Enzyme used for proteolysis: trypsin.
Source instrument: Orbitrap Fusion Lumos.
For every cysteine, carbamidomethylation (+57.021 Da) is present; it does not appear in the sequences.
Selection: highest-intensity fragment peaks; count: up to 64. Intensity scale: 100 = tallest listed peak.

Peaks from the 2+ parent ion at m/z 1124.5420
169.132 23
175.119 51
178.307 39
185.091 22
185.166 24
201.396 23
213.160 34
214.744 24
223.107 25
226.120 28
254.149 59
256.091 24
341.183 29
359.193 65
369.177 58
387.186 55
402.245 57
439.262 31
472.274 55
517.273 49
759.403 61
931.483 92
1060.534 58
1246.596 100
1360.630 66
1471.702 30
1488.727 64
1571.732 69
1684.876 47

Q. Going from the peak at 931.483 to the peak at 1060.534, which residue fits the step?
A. Between the peaks lies a gap of 129.051, matching glutamate (E), for which the residue mass is 129.043.

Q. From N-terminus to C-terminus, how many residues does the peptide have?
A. 19 residues.

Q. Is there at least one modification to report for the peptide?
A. Yep: oxidation on M7.

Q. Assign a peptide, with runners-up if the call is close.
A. LGSEILM(ox)QNWETALEDLNR (prob. 0.90)

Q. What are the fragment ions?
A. y1 = 175.119, a4 = 359.193, b4-H2O = 369.177, b4 = 387.186, y3 = 402.245, y4 = 517.273, y6 = 759.403, y8 = 931.483, y9 = 1060.534, y10 = 1246.596, y11 = 1360.630, b13-H2O = 1471.702, y12 = 1488.727

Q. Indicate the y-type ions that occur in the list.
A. y1, y3, y4, y6, y8, y9, y10, y11 and y12.

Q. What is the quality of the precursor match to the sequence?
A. The m/z calculates to 1124.5494, so the error is -6.5 ppm.

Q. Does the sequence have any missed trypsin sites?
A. There are none.

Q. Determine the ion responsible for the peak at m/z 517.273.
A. The ion at m/z 517.273 is y4, corresponding to the last 4 residues (DLNR), charge 1+.